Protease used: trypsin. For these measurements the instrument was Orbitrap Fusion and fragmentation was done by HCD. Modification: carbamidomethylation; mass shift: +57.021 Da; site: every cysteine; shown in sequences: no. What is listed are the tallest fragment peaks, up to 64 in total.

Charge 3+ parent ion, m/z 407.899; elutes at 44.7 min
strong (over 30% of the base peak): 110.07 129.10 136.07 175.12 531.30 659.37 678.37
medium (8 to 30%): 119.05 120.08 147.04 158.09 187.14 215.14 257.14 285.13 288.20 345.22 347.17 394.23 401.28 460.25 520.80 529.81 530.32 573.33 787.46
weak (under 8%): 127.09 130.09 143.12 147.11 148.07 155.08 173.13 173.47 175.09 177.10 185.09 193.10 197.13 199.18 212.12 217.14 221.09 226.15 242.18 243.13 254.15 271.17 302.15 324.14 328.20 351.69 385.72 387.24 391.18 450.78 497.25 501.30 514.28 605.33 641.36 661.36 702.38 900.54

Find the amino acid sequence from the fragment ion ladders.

The precursor ion (m/z 407.899, charge 3+) has a neutral mass of 1220.675 Da.

The y ladder begins at 19.018 (water plus a proton) and is read from the C-terminus:
y1 175.12: +156.10 = R
y2 288.20: +113.08 = L/I
y3 401.28: +113.08 = L/I
y4 530.32: +129.04 = E
y5 659.37: +129.05 = E
y6 787.46: +128.09 = K
y7 900.54: +113.08 = L/I
Last y -> MH+ (whole peptide): 321.14 = a gap, left open

Reading, N- to C-terminus: [gap 321.14]LKEELLR (unresolved stretches are given as masses). Mass does not tell L from I, so L stands for either.

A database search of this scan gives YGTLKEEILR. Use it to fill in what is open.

YGT weighs 321.132, for the gap of 321.14.
Calculated mass 1220.676 Da; observed 1220.675 Da.

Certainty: 99%
Annotation: 136.07 Imm-Y, 158.09 y1-NH3, 175.12 y1, 193.10 a2, 221.09 b2, 271.17 y2-NH3, 288.20 y2, 385.72 y6-NH3^2, 394.23 y6^2, 401.28 y3, 450.78 y7^2, 501.30 y8^2, 520.80 y9-H2O^2, 529.81 y9^2, 530.32 y4, 641.36 y5-H2O, 659.37 y5, 787.46 y6, 900.54 y7